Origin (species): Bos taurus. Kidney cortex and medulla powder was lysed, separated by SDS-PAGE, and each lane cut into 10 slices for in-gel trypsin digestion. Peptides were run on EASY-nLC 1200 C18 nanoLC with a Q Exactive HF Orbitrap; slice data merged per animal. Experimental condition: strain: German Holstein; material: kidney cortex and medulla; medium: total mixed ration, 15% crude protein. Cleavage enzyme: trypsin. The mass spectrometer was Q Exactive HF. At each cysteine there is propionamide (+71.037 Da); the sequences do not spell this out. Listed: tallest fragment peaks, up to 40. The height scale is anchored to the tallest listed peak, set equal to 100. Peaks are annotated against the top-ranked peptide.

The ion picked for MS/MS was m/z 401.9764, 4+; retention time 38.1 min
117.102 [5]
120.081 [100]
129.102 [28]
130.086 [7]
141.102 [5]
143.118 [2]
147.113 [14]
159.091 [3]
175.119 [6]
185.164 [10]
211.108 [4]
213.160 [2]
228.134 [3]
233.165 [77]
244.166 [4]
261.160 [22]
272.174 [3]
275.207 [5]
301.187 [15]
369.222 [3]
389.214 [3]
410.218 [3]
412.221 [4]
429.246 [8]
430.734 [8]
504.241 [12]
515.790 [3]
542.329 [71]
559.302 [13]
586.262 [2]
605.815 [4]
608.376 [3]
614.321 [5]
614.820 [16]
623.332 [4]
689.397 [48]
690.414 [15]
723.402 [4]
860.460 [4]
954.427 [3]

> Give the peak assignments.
{"147.113": "y1", "275.207": "y2", "608.376": "y5", "723.402": "y6", "860.460": "y7", "430.734": "y7²⁺", "515.790": "y9²⁺", "559.302": "y10²⁺", "623.332": "y11²⁺", "261.160": "b2", "129.102": "y1-H2O", "130.086": "y1-NH3", "614.820": "y11-NH3²⁺", "233.165": "a2", "185.164": "internal LV-CO", "213.160": "internal LV", "228.134": "internal VQ", "120.081": "imm F"}

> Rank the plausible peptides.
#1 FLVQSGIHDSFVKK (high, 99%)
Further peaks fit a co-eluting peptide: LFLQGPK, 2+, precursor 401.74. Ions: y2 244.166, y3 301.187, y4 429.246, y5 542.329, y6 689.397